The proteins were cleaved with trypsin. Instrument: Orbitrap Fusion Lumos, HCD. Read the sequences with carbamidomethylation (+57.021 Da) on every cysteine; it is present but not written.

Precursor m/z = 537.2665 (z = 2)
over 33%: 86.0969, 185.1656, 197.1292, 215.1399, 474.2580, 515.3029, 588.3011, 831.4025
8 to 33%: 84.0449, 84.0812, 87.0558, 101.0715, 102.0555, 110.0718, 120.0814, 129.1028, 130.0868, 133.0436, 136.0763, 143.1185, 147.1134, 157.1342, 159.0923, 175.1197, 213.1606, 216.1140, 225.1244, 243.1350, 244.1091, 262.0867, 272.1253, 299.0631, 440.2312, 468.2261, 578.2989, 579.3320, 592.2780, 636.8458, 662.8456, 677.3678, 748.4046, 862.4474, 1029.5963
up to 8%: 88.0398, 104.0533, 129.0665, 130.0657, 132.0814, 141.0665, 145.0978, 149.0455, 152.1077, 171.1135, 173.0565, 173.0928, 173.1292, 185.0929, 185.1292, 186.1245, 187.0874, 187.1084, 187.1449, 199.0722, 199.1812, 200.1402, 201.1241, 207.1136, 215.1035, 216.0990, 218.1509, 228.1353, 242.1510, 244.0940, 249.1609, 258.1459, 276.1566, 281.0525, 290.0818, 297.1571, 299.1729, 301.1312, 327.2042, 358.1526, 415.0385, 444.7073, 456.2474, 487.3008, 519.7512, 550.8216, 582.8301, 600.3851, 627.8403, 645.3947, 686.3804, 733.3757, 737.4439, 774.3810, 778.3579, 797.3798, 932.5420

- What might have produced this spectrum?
  ELGWNPTEK (99%)

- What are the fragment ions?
  84.0449 imm E-H2O; 84.0812 imm K-NH3; 86.0969 imm L/I; 87.0558 imm N; 102.0555 a1; 129.1028 y1-H2O; 130.0868 y1-NH3; 147.1134 y1; 159.0923 imm W; 215.1399 a2; 225.1244 b2-H2O; 243.1350 b2; 258.1459 y2-H2O; 276.1566 y2; 358.1526 int GWN; 456.2474 y4-H2O; 468.2261 b4-H2O; 474.2580 y4; 588.3011 y5; 774.3810 y6; 831.4025 y7

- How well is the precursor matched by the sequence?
  The theoretical m/z is 537.2667, which gives an error of -0.4 ppm.

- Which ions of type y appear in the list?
  y1, y2, y4, y5, y6 and y7.

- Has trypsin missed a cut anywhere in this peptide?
  There are none.

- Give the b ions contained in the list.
  b2.